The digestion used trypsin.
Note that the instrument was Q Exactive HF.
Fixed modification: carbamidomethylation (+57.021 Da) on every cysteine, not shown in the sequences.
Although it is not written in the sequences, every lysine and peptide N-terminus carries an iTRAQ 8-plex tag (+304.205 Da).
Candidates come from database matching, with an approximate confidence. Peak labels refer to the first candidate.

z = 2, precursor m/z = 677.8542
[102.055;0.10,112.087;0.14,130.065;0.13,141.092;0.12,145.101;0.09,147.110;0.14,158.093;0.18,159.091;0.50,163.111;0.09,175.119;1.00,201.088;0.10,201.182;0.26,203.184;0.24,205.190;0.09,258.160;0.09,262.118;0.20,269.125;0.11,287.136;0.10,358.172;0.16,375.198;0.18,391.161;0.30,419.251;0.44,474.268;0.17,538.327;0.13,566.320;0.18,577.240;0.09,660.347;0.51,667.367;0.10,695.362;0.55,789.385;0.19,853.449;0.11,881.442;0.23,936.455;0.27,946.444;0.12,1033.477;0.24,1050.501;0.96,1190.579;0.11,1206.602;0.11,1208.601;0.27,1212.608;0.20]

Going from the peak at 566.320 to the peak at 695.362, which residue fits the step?
The gap amounts to 129.042; the matching residue is glutamate (E) at residue mass 129.043.

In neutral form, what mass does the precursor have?
Neutral mass: 1353.694 Da; formula: (m/z − 1.00728) × 2.

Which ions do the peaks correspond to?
{"175.12": "y1 +R", "375.20": "y3 +AE", "474.27": "y4 +V", "660.35": "y5 +W", "789.39": "y6 +E", "936.46": "y7 +F", "419.25": "b1 +N", "566.32": "b2 +F", "695.36": "b3 +E", "881.44": "b4 +W", "158.09": "y1-NH3", "287.14": "y2-NH3", "358.17": "y3-NH3", "538.33": "a2", "667.37": "a3", "853.45": "a4", "201.09": "internal AE", "102.06": "imm. E", "112.09": "imm. R-NH3", "159.09": "imm. W"}

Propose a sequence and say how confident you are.
NFEWVAER
Confidence: confident

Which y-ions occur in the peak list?
y1, y3, y4, y5, y6 and y7.